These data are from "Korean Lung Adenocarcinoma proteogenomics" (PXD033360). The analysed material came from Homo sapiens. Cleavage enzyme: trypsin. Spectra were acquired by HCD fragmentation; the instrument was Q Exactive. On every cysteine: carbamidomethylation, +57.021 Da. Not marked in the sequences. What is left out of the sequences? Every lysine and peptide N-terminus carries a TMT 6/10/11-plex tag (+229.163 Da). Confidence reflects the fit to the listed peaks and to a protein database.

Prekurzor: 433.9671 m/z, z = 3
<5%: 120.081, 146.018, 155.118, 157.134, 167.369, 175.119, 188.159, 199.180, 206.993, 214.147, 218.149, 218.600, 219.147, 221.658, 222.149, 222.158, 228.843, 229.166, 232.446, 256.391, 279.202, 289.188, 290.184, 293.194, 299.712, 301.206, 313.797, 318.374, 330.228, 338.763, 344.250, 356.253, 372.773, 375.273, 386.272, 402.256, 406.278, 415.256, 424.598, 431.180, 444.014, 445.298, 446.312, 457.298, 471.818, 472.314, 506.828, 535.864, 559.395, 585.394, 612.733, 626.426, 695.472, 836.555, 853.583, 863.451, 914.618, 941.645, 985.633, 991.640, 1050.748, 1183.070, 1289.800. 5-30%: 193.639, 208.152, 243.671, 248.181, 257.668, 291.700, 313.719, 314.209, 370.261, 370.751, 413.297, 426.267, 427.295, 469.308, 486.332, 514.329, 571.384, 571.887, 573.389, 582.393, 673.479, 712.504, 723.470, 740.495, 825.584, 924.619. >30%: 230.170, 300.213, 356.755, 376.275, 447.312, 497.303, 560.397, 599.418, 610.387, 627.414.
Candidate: RQILIAK
Chance of being right: 99%
Mods: only the fixed ones
Molecular formula: C54[13C]8H112N14[15N]2O13
Precursor error: -0.7 ppm
Bond coverage: 6 of 6
Residues whose order the peaks leave open: none
What each peak is:
376.275,y1+
447.312,y2+
560.397,y3+
673.479,y4+
914.618,y6+
386.272,b1+
193.639,b1++
514.329,b2+
257.668,b2++
627.414,b3+
314.209,b3++
740.495,b4+
370.751,b4++
853.583,b5+
427.295,b5++
924.619,b6+
497.303,b2-NH3+
610.387,b3-NH3+
723.470,b4-NH3+
836.555,b5-NH3+
486.332,a2+
599.418,a3+
712.504,a4+
825.584,a5+
230.170,tag ion